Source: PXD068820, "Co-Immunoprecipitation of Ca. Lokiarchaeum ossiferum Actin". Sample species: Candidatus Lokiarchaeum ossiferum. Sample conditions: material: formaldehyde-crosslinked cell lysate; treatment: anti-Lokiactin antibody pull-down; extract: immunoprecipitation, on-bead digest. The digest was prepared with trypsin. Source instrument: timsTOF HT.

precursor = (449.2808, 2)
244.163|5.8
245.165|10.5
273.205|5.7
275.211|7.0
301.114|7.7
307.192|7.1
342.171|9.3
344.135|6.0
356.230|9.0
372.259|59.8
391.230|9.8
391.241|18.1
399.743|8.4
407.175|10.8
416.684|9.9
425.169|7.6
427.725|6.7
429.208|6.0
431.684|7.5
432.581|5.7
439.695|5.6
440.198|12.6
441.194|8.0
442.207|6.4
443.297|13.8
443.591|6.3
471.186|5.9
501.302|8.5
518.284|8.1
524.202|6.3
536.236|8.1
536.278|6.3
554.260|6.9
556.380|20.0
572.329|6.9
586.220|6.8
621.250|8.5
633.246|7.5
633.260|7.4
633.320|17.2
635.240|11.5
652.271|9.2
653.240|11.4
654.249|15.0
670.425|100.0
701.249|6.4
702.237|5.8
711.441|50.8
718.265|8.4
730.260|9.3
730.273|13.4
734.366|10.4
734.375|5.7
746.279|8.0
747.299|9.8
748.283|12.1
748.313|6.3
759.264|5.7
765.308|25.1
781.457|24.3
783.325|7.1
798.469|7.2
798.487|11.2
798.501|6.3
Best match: VQNIAPKK
Confidence in the match: confident
Mods: none | Molecular formula: C40H72N12O11 | Theoretical neutral mass: 896.5444 Da | Mass error: +3.0 ppm | Intensity explained: 34% | Taxon: Candidatus Lokiarchaeum | Precursor neutral mass: 896.547 Da | Order not fixed by the main ion series: none
Peaks accounted for:
y2	275.211
b3	342.171
y3	372.259
y7-17(2+)	391.230
y7(2+)	399.743
y4	443.297
y5	556.380
y6	670.425
y7-17	781.457
y7	798.487